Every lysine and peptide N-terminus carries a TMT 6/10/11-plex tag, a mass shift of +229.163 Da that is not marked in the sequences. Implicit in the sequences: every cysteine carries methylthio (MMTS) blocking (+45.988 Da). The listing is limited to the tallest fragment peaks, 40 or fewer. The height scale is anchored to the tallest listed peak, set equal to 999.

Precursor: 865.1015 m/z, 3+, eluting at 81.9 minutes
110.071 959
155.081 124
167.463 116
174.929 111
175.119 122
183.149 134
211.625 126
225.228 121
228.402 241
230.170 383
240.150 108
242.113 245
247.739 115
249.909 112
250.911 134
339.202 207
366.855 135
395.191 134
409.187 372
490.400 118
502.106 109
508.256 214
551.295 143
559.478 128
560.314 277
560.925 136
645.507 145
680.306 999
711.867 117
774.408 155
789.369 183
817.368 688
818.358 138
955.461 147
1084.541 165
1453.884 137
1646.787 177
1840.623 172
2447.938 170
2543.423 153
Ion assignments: 175.119 = y1; 560.314 = y5; 774.408 = y7; 711.867 = y12(2+); 508.256 = b2; 680.306 = b4; 817.368 = b5; 409.187 = b5(2+); 789.369 = a5; 155.081 = internal PG; 242.113 = internal PGS; 339.202 = internal PLQ; 110.071 = Imm-H; 230.170 = intact tag
Possible peptides:
- YDGN[+0.9840]HIPGSPLQFYVDAINSR (confidence 90%)
Modifications: deamidation on N4; Elemental formula: C114[13C]4H174N29[15N]O36; Calculated monoisotopic mass: 2592.2812 Da; Mass error: +0.6 ppm; Intensity explained: 58%; Precursor neutral mass: 2592.283 Da; Residues whose order the peaks leave open: Y1-D2, G3-N4, I6-S9, P10-Y14, V15-D16, A17-S20

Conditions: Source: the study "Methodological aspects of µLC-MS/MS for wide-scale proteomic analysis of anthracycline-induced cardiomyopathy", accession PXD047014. Derived from Oryctolagus cuniculus. Sample conditions: strain: New Zealand White; material: left ventricular myocardium; tmt channels: daunorubicin-treated and saline control, 3 animals each. The sample was digested using trypsin. Instrument: Q Exactive (fragmentation by HCD).